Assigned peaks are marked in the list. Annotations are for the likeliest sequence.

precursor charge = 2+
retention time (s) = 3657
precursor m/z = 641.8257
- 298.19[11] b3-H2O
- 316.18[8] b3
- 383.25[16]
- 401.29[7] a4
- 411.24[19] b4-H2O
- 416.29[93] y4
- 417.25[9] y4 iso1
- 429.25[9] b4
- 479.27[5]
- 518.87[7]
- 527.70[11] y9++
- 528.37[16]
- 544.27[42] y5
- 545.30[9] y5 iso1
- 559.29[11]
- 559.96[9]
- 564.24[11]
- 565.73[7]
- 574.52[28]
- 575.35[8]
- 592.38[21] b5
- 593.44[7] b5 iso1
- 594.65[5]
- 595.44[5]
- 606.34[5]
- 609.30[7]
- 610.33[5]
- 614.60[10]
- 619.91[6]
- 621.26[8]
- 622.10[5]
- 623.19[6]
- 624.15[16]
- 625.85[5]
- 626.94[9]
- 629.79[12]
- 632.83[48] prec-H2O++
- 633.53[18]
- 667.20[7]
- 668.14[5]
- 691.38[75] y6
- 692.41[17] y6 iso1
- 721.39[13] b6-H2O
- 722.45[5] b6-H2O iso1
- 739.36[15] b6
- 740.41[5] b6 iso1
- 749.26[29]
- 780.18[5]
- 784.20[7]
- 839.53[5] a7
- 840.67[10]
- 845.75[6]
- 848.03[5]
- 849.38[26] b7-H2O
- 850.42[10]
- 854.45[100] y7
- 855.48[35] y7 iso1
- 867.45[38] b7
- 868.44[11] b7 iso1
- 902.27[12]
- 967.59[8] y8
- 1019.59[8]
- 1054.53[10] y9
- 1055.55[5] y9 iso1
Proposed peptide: LDSIYFQPGSR 99%
Elemental formula: C58H87N15O18
Precursor error: +1.2 ppm
Bonds covered: 6 of 10
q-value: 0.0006
Cleavage: one end was not made by the enzyme

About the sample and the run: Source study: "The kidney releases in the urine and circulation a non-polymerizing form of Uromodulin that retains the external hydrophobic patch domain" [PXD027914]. Biological source: Homo sapiens. Sample conditions: method: Orbitrap Fusion Lumos, trypsin digest, CID. Proteolysis was carried out with trypsin. Method used for fragmentation: CID. Fragment m/z values are accurate only to about 0.5.